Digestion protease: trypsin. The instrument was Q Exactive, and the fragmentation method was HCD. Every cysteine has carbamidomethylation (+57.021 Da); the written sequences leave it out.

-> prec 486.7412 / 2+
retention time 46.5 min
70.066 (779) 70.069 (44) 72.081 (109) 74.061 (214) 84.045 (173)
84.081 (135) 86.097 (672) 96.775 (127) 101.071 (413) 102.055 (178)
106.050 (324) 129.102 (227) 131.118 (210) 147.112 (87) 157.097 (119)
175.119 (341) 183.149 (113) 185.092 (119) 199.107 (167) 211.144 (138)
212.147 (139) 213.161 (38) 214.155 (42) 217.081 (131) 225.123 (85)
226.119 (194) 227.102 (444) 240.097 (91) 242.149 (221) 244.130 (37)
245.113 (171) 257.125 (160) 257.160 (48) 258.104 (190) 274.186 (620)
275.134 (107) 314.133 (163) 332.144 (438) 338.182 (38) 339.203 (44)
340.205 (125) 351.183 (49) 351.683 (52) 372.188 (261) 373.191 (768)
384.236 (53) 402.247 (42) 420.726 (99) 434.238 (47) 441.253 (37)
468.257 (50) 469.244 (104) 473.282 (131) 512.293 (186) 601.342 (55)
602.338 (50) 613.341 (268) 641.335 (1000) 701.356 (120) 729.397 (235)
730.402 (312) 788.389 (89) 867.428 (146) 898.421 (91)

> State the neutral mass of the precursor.
The m/z less the proton mass (1.00728), all multiplied by 2, is 971.468 Da.

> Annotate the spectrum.
  641.335 b5
  70.066 imm(P)
  86.097 imm(L/I)
  332.144 y3
  101.071 imm(Q)
  106.050 y1
  613.341 a5
  512.293 b4
  102.055 imm(E)
  84.045 imm(E-H2O)
  314.133 y3-H2O
  867.428 b7
  217.081 y2-H2O
  384.236 b3

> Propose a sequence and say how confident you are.
RLNQEPES [85%]